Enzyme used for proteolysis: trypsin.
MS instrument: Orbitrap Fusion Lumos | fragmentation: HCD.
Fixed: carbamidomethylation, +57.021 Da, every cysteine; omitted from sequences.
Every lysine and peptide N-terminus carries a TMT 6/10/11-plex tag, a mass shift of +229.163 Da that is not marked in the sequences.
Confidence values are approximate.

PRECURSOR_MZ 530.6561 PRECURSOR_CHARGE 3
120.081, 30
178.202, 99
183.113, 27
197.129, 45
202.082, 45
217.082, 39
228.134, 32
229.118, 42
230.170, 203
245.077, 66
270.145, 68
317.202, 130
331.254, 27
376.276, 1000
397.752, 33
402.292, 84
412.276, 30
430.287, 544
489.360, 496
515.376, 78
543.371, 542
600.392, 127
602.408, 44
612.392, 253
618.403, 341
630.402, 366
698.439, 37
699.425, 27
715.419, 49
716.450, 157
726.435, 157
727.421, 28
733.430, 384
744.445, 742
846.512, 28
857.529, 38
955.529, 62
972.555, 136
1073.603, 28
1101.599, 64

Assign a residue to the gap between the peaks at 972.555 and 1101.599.
They sit 129.044 apart, and that matches glutamate (E) (residue mass 129.043).

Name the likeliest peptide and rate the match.
1. SLLSNLDEIK (confident)

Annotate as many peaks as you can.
{"202.082": "internal-SN", "217.082": "internal-DE-CO", "228.134": "internal-NL", "229.118": "internal-LD", "230.170": "tag ion", "245.077": "internal-DE", "317.202": "b1", "376.276": "y1", "402.292": "a2", "412.276": "b2-H2O", "430.287": "b2", "489.360": "y2", "515.376": "a3", "543.371": "b3", "600.392": "y3-H2O", "602.408": "a4", "612.392": "b4-H2O", "618.403": "y3", "630.402": "b4", "715.419": "y4-H2O", "716.450": "a5", "726.435": "b5-H2O", "727.421": "b5-NH3", "733.430": "y4", "744.445": "b5", "846.512": "y5", "857.529": "b6", "955.529": "b7-NH3", "972.555": "b7", "1073.603": "a8", "1101.599": "b8"}

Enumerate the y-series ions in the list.
y1, y2, y3, y4 and y5.

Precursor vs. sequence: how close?
Expected m/z 530.6553; deviation +1.4 ppm.

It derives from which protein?
Programmed cell death 6-interacting protein (Pdcd6ip, Q9WU78), residues 554 to 563.

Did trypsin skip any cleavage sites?
None.